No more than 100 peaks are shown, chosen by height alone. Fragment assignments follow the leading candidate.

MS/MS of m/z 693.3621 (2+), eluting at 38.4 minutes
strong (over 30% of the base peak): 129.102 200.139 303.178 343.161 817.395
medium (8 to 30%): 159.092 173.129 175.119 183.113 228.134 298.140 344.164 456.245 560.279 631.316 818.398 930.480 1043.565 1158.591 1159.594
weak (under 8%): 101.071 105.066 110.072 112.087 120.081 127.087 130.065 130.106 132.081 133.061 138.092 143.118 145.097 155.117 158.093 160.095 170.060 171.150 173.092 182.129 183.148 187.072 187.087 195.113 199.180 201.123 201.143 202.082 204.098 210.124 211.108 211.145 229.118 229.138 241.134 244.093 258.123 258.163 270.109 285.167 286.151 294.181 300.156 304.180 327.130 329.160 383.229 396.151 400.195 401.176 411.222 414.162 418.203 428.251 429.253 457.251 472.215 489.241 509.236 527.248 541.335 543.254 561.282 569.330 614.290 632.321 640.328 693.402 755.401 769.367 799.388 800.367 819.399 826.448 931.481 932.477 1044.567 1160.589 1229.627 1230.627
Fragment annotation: 175.119 y1; 303.178 y2; 418.203 y3; 489.241 y4; 560.279 y5; 631.316 y6; 817.395 y7; 930.480 y8; 1043.565 y9; 1158.591 y10; 1229.627 y11; 228.134 b2; 343.161 b3; 456.245 b4; 569.330 b5; 826.448 b7; 158.093 y1-NH3; 285.167 y2-H2O; 286.151 y2-NH3; 400.195 y3-H2O; 401.176 y3-NH3; 472.215 y4-NH3; 543.254 y5-NH3; 614.290 y6-NH3; 799.388 y7-H2O; 800.367 y7-NH3; 210.124 b2-H2O; 129.102 a1; 200.139 a2; 428.251 a4; 541.335 a5; 187.072 internal-AD; 201.123 internal-DL-CO; 229.118 internal-DL; 244.093 internal-DQ; 258.123 internal-WA; 300.156 internal-ADL; 329.160 internal-WAA; 101.071 imm. Q; 112.087 imm. R-NH3; 159.092 imm. W; 130.106 a1 iso1; 160.095 imm. W iso1; 201.143 a2 iso1; 229.138 b2 iso1; 304.180 y2 iso1; 344.164 b3 iso1; 429.253 a4 iso1; 457.251 b4 iso1; 561.282 y5 iso1; 632.321 y6 iso1; 818.398 y7 iso1; 819.399 y7 iso2; 931.481 y8 iso1; 932.477 y8 iso2; 1044.567 y9 iso1; 1159.594 y10 iso1; 1160.589 y10 iso2; 1230.627 y11 iso1
Shortlist:
* (+57.02)-VADLIWAAADQR | very likely, 85%
* none of these | long shot, 15%
Modified residues: carbamidomethylation on the N-terminus; Calculated monoisotopic mass: 1384.7099 Da; Precursor mass error: -0.2 ppm; Explained intensity: 84%; Cleavages seen: 11 of 11; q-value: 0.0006; Observed mass: 1384.710 Da; Residues the ladder does not order: none

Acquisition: Organism(s): Methylomonas sp. The sample: strain: DH-1; material: cells; medium: nitrate mineral salts medium with 20% methane. Proteins were digested with trypsin. For these measurements the instrument was Q Exactive Plus and fragmentation was done by HCD.